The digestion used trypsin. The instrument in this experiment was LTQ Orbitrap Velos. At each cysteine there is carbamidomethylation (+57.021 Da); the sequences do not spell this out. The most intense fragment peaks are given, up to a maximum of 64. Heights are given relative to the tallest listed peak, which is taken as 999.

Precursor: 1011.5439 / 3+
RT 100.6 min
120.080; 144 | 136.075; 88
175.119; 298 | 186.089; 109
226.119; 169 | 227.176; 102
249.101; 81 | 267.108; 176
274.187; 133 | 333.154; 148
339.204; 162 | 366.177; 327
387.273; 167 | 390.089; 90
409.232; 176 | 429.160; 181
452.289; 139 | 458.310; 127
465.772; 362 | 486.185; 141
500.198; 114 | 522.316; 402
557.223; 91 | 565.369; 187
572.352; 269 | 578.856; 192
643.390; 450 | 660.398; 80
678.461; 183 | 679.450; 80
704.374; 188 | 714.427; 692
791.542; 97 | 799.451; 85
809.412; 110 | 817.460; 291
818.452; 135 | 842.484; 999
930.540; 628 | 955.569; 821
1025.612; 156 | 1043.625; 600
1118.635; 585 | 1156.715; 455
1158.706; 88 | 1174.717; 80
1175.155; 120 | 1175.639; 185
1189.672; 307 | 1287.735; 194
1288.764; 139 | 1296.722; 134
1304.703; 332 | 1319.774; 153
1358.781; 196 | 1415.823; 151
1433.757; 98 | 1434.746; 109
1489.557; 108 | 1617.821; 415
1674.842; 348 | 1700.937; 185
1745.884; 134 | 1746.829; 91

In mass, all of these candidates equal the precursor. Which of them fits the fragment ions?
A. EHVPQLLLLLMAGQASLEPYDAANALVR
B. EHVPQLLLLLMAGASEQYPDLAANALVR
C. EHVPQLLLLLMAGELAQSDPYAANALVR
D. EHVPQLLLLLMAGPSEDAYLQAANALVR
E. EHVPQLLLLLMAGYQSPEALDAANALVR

D: EHVPQLLLLLMAGPSEDAYLQAANALVR. Matched b and y ion counts: 25 for A, 25 for B, 25 for C, 31 for D and 25 for E.

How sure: probable
Peak identities:
| m/z | ion |
|---|---|
| 842.484 | y8 |
| 955.569 | y9 |
| 714.427 | y7 |
| 930.540 | b8 |
| 1043.625 | b9 |
| 1118.635 | y10 |
| 1156.715 | b10 |
| 643.390 | y6 |
| 1617.821 | y15 |
| 522.316 | b9 2+ |
| 465.772 | b8 2+ |
| 1674.842 | y16 |
| 1304.703 | y12 |
| 366.177 | b3 |
| 1189.672 | y11 |
| 175.119 | y1 |
| 817.460 | b7 |
| 572.352 | y5 |
| 1358.781 | b12 |
| 1287.735 | b11 |
| 578.856 | b10 2+ |
| 704.374 | b6 |
| 565.369 | int PQLLL |
| 429.160 | int PSED |
| 267.108 | b2 |
| 409.232 | b7 2+ |
| 226.119 | int PQ |
| 387.273 | y3 |
| 339.204 | int PQL |
| 1025.612 | b9-H2O |
| 1415.823 | b13 |
| 452.289 | int PQLL |
| 1745.884 | y17 |
| 274.187 | y2 |
| 458.310 | y4 |
| 500.198 | int PSEDA |
| 809.412 | y15 2+ |
| 186.089 | int AN |
| 227.176 | int LL |
| 1433.757 | y13 |
| 136.075 | imm(Y) |
| 799.451 | b7-H2O |
| 249.101 | b2-H2O |